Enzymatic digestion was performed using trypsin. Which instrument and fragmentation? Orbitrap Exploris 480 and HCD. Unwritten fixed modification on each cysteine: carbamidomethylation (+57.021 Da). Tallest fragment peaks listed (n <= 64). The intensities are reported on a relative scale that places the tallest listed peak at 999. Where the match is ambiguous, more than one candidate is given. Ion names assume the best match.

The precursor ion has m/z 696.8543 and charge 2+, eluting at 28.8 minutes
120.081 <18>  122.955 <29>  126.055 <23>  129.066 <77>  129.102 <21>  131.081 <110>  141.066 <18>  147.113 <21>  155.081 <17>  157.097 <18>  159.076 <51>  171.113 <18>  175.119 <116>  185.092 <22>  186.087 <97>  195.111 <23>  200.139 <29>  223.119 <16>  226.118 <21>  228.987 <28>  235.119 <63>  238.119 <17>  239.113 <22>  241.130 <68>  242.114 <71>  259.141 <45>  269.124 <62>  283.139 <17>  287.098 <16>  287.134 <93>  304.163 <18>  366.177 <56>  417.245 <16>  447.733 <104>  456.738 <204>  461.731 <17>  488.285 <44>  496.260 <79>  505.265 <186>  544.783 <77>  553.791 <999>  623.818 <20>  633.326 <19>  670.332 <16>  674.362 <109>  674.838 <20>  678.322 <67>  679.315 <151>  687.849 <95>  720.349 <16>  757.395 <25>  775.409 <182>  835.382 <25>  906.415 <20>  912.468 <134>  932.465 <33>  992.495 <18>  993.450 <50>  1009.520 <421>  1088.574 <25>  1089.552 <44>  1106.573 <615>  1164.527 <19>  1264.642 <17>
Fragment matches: b2 (129.07), int(GT-CO) (131.08), int(GT-H2O) (141.07), int(GT) (159.08), y1 (175.12), b3 (186.09), int(PP) (195.11), int(PH) (235.12), int(HT) (239.11), a4 (259.14), b4-H2O (269.12), b4 (287.13), y2 (304.16), b5-H2O (366.18), y3 (417.25), y7-H2O^2 (447.73), y7^2 (456.74), y4 (488.29), y8-H2O^2 (496.26), y8^2 (505.27), y9-H2O^2 (544.78), y9^2 (553.79), y11-H2O^2 (623.82), y5 (674.36), p-H2O^2 (687.85), y6-H2O (757.40), y6 (775.41), y7 (912.47), y8-NH3 (992.50), y8 (1009.52), b11 (1089.55), y9 (1106.57), y11 (1264.64)
Match: GAGTPPHTWALER
Confidence: 99%
Formula: C62H93N19O18
Mass error: -0.4 ppm
Explained intensity: 82%
Residues whose order the peaks leave open: G1-A2